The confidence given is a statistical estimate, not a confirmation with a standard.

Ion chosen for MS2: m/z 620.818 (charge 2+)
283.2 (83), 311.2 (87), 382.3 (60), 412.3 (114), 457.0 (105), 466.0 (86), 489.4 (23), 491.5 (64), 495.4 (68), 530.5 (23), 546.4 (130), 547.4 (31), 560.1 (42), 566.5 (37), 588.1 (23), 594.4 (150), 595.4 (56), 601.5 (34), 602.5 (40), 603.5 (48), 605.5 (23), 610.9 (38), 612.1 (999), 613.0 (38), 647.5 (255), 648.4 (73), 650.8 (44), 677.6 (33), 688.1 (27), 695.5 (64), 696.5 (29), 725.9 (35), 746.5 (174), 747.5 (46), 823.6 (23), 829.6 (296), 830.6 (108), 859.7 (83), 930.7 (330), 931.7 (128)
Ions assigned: 612.1 is precursor-H2O 2+; 930.7 is y9; 647.5 is y6; 746.5 is y7; 594.4 is b5; 546.4 is y5; 931.7 is y9 isotope; 457.0 is y9-H2O 2+; 311.2 is b2; 466.0 is y9 2+; 859.7 is y8; 283.2 is a2; 648.4 is y6 isotope; 495.4 is b4; 695.5 is b6; 382.3 is b3; 595.4 is b5 isotope; 747.5 is y7 isotope; 566.5 is a5; 677.6 is b6-H2O; 696.5 is b6 isotope; 489.4 is y4; 823.6 is b8
Peptide matches:
#1 FYALVTGANER, 0.99
Modifications: none; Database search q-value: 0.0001

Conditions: In terms of species, the sample is from Selaginella moellendorffii. Sample details: run type: fraction series; material: green tissue; extract: native protein extract, size exclusion chromatography; fraction: SEC fraction 26. The enzyme used for digestion was trypsin. The mass spectrometer used for acquisition was Orbitrap Fusion Lumos. Expect fragment mass errors of up to 0.5 m/z.